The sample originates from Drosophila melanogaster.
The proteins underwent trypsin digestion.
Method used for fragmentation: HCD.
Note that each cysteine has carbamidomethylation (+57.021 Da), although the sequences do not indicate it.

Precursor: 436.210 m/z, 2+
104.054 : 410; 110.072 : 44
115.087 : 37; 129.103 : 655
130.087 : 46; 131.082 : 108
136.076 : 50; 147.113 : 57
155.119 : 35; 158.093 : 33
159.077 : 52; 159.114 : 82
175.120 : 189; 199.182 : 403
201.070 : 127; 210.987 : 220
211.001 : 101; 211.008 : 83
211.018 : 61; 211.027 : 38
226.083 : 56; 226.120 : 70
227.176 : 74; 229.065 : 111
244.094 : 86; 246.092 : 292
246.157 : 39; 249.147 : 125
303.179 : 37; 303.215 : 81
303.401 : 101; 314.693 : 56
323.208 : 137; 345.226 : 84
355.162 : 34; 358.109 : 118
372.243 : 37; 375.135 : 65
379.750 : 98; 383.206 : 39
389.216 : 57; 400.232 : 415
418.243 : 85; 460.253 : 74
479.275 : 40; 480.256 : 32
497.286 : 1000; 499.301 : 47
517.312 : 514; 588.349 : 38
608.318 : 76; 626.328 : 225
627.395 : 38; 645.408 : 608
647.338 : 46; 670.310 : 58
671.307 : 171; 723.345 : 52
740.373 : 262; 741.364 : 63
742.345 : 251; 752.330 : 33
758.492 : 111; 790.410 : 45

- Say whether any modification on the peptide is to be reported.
  The answer is no.

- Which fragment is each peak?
  * 175.120 = y1
* 246.157 = y2
* 303.179 = y3
* 400.232 = y4
* 497.286 = y5
* 249.147 = y5++
* 626.328 = y6
* 740.373 = y7
* 246.092 = b2
* 375.135 = b3
* 158.093 = y1-NH3
* 383.206 = y4-NH3
* 480.256 = y5-NH3
* 608.318 = y6-H2O
* 723.345 = y7-NH3
* 229.065 = b2-NH3
* 358.109 = b3-NH3
* 226.120 = int(PGA)
* 104.054 = Imm-M

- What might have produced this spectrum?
  MNEPPGAR
Est. probability: 0.99

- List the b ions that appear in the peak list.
  b2 and b3.

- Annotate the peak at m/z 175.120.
  m/z 175.120: y1, the last residue (R), charge 1+.

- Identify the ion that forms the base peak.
  The signal at m/z 497.286 is annotated y5: the last 5 residues (PPGAR), charge 1+.